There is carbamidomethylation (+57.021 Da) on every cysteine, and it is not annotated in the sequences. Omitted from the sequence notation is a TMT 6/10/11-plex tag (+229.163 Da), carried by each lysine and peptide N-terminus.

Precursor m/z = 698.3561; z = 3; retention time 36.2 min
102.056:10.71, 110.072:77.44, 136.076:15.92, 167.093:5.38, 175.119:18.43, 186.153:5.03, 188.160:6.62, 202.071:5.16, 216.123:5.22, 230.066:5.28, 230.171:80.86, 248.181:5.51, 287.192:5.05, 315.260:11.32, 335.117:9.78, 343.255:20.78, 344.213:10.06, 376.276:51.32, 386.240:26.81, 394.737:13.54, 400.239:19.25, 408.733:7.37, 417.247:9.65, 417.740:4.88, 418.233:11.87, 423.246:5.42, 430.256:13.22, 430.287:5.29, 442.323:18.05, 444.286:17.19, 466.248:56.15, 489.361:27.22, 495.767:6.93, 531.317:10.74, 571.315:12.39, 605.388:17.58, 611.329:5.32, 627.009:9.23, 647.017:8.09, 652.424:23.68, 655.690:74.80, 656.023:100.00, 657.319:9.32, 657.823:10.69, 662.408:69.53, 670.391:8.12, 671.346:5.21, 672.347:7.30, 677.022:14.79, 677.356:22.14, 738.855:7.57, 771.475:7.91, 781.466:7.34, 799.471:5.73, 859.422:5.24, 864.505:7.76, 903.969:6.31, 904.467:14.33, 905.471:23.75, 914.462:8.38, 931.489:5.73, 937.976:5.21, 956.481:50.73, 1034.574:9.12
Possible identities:
1. GMLREDSM(ox)M(ox)EYLK [firm, 99%]
Modifications: oxidation on M8 and oxidation on M9; Precursor mass error: +2.7 ppm; Share of listed intensity explained: 33%; Backbone bonds with an ion: 10 of 12; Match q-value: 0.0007; Protein: Radixin (Rdx, P26043); Location: 181-193; Protein's organism: Mus musculus; Neutral mass: 2092.046 Da; Stretches of unproven order: S7-M9
What each peak is: {"230.171": "whole tag", "466.248": "b6^2", "376.276": "y1", "489.361": "y2", "652.424": "y3", "677.356": "parent-CH4SO^3+i", "136.076": "immonium Y", "677.022": "parent-CH4SO^3", "418.233": "b2", "531.317": "b3", "102.056": "immonium E", "344.213": "b4^2", "914.462": "b6-NH3", "670.391": "b4-NH3", "864.505": "y5-CH4SO", "408.733": "b5^2", "781.466": "y4", "931.489": "b6", "287.192": "b1"}

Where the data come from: In terms of species, the sample is from Mus musculus. Conditions of this sample: strain: C57BL/6 background; material: tibialis anterior muscle; health: mixed: healthy and Duchenne muscular dystrophy models; time: 16 weeks of age; multiplexed genotypes: wild type, mdx, mdx52 (3 mice each); fraction: IEF fraction 63. Cleaved with trypsin. Fragment spectra were generated by HCD and measured on Q Exactive.